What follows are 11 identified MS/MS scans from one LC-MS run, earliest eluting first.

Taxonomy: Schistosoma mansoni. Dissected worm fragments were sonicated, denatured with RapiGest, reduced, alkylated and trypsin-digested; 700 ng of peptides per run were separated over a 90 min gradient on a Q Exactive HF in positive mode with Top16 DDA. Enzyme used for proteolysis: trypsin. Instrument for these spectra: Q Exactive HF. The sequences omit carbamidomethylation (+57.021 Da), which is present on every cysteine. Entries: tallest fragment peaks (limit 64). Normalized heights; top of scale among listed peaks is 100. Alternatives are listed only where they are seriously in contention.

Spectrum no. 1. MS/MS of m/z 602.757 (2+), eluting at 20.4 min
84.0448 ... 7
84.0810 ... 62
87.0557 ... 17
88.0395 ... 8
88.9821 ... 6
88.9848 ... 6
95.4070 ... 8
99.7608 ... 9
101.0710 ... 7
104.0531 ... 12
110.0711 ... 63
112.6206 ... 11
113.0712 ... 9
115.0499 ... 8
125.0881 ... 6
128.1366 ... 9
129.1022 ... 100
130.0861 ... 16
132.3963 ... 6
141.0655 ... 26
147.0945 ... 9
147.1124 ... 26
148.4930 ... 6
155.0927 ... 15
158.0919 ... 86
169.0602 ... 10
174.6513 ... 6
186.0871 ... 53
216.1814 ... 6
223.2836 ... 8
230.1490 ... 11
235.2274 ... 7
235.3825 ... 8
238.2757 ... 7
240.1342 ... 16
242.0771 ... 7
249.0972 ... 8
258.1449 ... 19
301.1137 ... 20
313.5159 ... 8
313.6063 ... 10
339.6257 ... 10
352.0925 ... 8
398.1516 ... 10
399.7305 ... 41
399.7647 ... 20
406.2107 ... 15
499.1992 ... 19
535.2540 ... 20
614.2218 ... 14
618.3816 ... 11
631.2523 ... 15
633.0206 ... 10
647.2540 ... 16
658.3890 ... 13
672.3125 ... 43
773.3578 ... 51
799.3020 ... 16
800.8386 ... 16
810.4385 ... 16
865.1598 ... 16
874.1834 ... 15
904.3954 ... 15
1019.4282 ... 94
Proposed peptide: NADMTHEMQK
P(correct): 0.99
Next best: none found
Order taken from the database: N1-A2, M8-Q9
Fragment ions: y1 (147.1124); y3 (406.2107); y4 (535.2540); y5 (672.3125); y6 (773.3578); y7 (904.3954); y8 (1019.4282); b2 (186.0871); b3 (301.1137); b7 (799.3020); y1-H2O (129.1022); y1-NH3 (130.0861); y2-NH3 (258.1449); b2-NH3 (169.0602); a1 (87.0557); a2 (158.0919); int. HEM (398.1516); int. MTHE (499.1992); Imm-E-H2O (84.0448); Imm-K-NH3 (84.0810); Imm-D (88.0395); Imm-Q (101.0710); Imm-M (104.0531); Imm-H (110.0711)

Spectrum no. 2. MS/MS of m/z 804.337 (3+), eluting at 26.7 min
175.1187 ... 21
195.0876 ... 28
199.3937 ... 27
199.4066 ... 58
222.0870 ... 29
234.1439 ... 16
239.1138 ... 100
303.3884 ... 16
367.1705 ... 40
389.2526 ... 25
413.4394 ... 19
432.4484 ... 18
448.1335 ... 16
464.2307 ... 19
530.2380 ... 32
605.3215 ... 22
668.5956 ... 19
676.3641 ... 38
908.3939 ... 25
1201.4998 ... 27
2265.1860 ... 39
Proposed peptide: THQYYSQYECSCQATDNKK
P(correct): 0.90
Next best: none found
Order taken from the database: T1-H2, Y5-Q7, Y8-Q13, T15-D16, N17-K19
Fragment ions: y3 (389.2526); y5 (605.3215); y6 (676.3641); b2 (239.1138); b3 (367.1705); b4 (530.2380); b7 (908.3939)

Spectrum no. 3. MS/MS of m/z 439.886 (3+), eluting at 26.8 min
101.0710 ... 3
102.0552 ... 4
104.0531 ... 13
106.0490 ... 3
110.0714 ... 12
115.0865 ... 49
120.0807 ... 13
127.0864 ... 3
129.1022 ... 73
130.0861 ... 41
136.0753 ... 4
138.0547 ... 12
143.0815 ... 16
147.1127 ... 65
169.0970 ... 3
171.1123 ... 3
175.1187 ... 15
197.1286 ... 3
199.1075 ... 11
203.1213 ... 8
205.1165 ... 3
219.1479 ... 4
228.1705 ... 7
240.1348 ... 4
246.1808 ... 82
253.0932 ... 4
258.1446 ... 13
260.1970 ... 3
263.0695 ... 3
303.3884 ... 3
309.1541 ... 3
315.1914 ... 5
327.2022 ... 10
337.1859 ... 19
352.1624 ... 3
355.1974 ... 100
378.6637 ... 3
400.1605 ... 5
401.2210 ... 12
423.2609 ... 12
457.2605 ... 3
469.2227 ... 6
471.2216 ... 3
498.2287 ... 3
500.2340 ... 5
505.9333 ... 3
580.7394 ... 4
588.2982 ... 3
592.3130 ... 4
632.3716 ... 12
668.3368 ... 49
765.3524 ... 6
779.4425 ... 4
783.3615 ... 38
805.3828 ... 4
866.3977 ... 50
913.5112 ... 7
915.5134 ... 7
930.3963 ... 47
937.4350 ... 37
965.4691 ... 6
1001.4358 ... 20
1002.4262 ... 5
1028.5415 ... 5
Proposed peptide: AAM(ox)DGIREPDVK
P(correct): 0.90
Next best: none found
Order taken from the database: G5-D10
Fragment ions: y1 (147.1127); y2 (246.1808); y8 (913.5112); y8++ (457.2605); y9 (1028.5415); y10++ (588.2982); b2 (143.0815); y1-H2O (129.1022); y1-NH3 (130.0861); y2-H2O (228.1705); a2 (115.0865); int. REPD (498.2287); Imm-E (102.0552); Imm-M (104.0531)

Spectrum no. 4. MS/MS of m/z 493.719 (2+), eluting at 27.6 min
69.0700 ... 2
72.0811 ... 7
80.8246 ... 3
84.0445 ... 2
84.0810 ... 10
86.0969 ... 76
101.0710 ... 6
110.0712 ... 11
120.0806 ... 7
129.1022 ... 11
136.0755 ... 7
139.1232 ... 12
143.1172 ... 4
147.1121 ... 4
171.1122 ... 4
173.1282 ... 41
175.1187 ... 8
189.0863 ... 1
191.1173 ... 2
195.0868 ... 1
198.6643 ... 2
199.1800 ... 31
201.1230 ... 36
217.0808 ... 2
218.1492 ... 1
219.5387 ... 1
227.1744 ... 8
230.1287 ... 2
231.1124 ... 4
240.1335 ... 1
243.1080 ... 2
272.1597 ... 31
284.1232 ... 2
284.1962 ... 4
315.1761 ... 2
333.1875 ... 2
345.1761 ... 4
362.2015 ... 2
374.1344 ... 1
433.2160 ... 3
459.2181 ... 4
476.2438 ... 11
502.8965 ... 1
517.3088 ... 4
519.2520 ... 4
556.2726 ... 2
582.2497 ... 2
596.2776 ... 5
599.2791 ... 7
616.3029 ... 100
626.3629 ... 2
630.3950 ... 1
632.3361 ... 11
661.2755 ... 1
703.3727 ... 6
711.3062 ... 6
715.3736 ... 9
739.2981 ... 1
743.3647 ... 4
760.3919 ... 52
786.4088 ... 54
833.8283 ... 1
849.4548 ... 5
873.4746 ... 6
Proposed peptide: QFDYNSGR
P(correct): 0.90
Next best: none found
Order taken from the database: Q1-F2, N5-G7
Fragment ions: y1 (175.1187); y4 (433.2160); y5 (596.2776); y6 (711.3062); b3-NH3 (374.1344); a1 (101.0710); Imm-Q-NH3 (84.0445); Imm-F (120.0806); Imm-Y (136.0755)
Probably mixed in: ILGAGVNQSK/2 at m/z 493.78, with y1 (147.1121); b2 (227.1744); b3 (284.1962); y3 (362.2015); y4 (476.2438); y6 (632.3361); y7 (703.3727); y8 (760.3919); y9 (873.4746)

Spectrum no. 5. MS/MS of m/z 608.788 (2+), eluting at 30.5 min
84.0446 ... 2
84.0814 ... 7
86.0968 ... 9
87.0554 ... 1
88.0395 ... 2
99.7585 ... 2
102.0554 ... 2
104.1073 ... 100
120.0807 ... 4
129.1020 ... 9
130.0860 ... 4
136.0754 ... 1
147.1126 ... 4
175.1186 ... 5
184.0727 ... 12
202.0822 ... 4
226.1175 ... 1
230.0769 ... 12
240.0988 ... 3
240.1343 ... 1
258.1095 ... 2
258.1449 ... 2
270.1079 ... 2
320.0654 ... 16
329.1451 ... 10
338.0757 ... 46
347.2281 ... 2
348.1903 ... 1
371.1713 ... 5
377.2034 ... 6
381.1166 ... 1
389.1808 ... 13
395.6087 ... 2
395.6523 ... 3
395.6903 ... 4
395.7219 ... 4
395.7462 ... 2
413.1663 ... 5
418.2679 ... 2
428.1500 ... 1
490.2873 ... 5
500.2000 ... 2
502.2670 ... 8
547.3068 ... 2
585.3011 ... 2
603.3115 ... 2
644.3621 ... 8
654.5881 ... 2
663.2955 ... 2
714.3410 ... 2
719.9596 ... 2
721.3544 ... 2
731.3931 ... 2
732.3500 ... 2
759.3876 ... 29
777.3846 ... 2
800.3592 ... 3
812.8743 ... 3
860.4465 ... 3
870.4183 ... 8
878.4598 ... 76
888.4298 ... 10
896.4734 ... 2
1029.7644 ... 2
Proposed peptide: NDVEPDEASIK
P(correct): 0.98
Next best: none found
Order taken from the database: N1-D2, P5-D6, S9-I10
Fragment ions: y1 (147.1126); y3 (347.2281); y4 (418.2679); y5 (547.3068); y7 (759.3876); y8 (888.4298); b2 (230.0769); b3 (329.1451); y1-H2O (129.1020); y1-NH3 (130.0860); y8-H2O (870.4183); a1 (87.0554); a2 (202.0822); Imm-E-H2O (84.0446); Imm-K-NH3 (84.0814); Imm-L/I (86.0968); Imm-D (88.0395); Imm-E (102.0554)

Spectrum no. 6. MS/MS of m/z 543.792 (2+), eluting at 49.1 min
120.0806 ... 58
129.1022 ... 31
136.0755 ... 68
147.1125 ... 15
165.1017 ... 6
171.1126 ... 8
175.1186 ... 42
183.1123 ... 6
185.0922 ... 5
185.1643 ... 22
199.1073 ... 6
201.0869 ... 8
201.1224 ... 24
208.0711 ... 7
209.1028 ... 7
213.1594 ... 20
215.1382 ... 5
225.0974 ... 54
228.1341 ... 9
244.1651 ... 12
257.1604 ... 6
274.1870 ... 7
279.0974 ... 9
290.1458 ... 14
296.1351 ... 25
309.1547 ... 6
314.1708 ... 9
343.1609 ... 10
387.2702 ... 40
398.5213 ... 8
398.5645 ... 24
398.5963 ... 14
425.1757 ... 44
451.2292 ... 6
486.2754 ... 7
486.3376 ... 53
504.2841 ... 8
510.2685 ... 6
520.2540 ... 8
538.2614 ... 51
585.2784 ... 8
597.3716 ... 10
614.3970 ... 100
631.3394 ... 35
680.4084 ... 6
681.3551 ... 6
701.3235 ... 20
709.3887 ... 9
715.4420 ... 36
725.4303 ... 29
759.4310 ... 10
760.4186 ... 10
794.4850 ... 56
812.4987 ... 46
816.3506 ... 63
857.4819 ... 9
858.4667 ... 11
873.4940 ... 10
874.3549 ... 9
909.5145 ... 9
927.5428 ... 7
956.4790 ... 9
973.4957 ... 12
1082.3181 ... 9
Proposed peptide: IDNILIDDR
P(correct): 0.90
Next best: none found
Order taken from the database: L5-D7
Fragment ions: y1 (175.1186); y2 (290.1458); y5 (631.3394); y7 (858.4667); y8 (973.4957); b3 (343.1609); a2 (201.1224)
Probably mixed in: SHAELYDPTQVIVR/3 at m/z 543.28, with b2 (225.0974); y2 (274.1870); b3 (296.1351); y3 (387.2702); b4 (425.1757); y4 (486.3376); b5 (538.2614); y5 (614.3970); b6 (701.3235); y6 (715.4420); y7 (812.4987); b7 (816.3506)

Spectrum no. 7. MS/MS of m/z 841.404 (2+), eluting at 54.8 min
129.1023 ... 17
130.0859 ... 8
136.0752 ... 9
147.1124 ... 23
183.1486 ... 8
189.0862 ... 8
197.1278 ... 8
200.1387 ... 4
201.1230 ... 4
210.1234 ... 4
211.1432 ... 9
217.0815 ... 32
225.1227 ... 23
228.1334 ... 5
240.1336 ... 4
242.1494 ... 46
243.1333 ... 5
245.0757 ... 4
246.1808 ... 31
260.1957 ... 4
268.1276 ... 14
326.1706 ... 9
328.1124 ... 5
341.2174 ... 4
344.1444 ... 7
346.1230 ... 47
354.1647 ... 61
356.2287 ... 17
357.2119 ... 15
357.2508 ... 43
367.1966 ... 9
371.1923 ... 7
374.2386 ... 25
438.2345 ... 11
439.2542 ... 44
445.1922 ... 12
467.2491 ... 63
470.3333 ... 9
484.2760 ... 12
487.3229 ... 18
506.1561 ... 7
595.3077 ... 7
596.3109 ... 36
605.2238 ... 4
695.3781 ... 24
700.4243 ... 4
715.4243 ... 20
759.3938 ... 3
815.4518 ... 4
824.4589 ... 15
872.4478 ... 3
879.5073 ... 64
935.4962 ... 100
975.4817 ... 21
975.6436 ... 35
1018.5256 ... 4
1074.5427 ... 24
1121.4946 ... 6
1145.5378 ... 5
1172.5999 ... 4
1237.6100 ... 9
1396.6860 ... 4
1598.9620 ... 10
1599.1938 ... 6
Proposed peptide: TDEVYVCDTEIPIK
P(correct): 0.99
Next best: none found
Order taken from the database: T1-D2, T9-E10
Fragment ions: y1 (147.1124); y2 (260.1957); y3 (357.2508); y4 (470.3333); y6 (700.4243); y7 (815.4518); y8 (975.4817); y9 (1074.5427); y10 (1237.6100); b2 (217.0815); b3 (346.1230); b4 (445.1922); y1-H2O (129.1023); y1-NH3 (130.0859); b3-H2O (328.1124); a2 (189.0862); int. DEV (344.1444); int. CDTE (506.1561); Imm-Y (136.0752)

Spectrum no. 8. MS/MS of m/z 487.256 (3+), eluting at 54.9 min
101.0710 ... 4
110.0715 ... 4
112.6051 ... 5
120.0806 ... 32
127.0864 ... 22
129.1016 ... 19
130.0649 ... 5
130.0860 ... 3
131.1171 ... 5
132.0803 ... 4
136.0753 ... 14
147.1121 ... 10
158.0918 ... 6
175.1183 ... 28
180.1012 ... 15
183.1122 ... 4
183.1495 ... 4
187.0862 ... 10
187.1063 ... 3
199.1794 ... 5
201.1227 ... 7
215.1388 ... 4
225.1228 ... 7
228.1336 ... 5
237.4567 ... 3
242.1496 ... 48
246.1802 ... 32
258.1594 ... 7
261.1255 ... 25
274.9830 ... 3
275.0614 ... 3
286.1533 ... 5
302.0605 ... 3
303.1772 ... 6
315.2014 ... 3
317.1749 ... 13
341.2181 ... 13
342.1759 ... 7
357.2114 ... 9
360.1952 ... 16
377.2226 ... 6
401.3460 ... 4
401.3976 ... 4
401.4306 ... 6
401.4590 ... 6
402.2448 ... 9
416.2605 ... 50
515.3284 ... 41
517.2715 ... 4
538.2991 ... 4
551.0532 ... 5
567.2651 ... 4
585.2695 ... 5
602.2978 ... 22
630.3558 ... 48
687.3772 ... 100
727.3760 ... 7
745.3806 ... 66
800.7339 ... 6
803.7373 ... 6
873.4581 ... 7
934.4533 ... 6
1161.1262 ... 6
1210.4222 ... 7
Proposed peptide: IM(ox)VQNIDDVLQR
P(correct): 0.99
Next best: none found
Order taken from the database: I1-M2, Q4-N5
Fragment ions: y1 (175.1183); y2 (303.1772); y3 (416.2605); y4 (515.3284); y5 (630.3558); y6 (745.3806); b2 (261.1255); b3 (360.1952); b5 (602.2978); y1-NH3 (158.0918); y2-NH3 (286.1533); y6-H2O (727.3760); b5-CH4SO (538.2991); b5-NH3 (585.2695); int. VLQ (341.2181); int. VQN (342.1759); Imm-Q (101.0710)
Probably mixed in: VWGIDNLR/2 at m/z 486.77, with y3 (402.2448); y4 (517.2715); y6 (687.3772); y7 (873.4581)

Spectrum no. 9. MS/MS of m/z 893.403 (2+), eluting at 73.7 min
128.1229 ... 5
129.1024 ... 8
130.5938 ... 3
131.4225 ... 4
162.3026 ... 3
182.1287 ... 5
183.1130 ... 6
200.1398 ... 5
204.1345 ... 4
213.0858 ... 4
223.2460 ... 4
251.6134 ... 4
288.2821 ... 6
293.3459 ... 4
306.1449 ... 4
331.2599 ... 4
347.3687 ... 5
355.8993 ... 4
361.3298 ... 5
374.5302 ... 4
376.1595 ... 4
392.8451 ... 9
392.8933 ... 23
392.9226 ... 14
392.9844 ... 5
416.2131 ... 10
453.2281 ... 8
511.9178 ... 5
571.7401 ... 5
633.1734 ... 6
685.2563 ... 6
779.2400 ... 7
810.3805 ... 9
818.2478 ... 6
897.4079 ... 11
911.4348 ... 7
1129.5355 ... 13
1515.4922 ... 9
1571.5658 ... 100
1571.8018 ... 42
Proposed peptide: QVQGDEFATIEDFMR
P(correct): 0.90
Next best: none found
Order taken from the database: Q1-E6, F7-A8, I10-D12, F13-R15
Fragment ions: y3 (453.2281); y6 (810.3805); y7 (911.4348); y9 (1129.5355); a2 (200.1398)

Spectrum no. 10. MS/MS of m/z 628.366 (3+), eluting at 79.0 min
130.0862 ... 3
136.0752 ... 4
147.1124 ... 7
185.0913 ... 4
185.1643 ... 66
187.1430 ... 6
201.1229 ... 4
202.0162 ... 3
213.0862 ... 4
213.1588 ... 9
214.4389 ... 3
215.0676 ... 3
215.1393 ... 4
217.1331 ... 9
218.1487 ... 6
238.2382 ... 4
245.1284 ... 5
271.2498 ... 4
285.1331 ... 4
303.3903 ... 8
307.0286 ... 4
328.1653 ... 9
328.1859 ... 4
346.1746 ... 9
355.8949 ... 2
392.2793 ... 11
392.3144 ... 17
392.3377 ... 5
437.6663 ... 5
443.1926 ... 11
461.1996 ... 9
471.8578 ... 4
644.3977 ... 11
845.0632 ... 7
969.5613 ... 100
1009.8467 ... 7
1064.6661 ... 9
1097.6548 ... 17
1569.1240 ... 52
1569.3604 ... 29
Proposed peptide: VIDPFTIKPIDAELLAK
P(correct): 0.90
Next best: none found
Order taken from the database: V1-I2, P4-I7, P9-D11, A12-L15
Fragment ions: y1 (147.1124); y2 (218.1487); y6 (644.3977); y9 (969.5613); y10 (1097.6548); b2 (213.1588); b3 (328.1859); y1-NH3 (130.0862); y2-NH3 (201.1229); a2 (185.1643); int. DP-CO (185.0913); int. TI-CO (187.1430); int. DP (213.0862); int. TI (215.1393); int. PF-CO (217.1331); int. PF (245.1284); int. PFT-H2O (328.1653); int. PFT (346.1746); int. DPFT (461.1996)

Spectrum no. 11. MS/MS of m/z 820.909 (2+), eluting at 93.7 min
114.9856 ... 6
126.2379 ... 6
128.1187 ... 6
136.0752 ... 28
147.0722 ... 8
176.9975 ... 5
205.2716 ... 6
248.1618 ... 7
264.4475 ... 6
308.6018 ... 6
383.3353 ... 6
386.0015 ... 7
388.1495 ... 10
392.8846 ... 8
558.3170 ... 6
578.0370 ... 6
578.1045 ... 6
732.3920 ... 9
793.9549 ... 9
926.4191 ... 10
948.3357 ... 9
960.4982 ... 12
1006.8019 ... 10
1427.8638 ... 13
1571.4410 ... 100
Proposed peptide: QFEYILDQLNETK
P(correct): 0.90
Next best: none found
Order taken from the database: Q1-I5, L6-D7, Q8-E11, T12-K13
Fragment ions: y2 (248.1618); y6 (732.3920); y8 (960.4982); b3-NH3 (388.1495); Imm-Y (136.0752)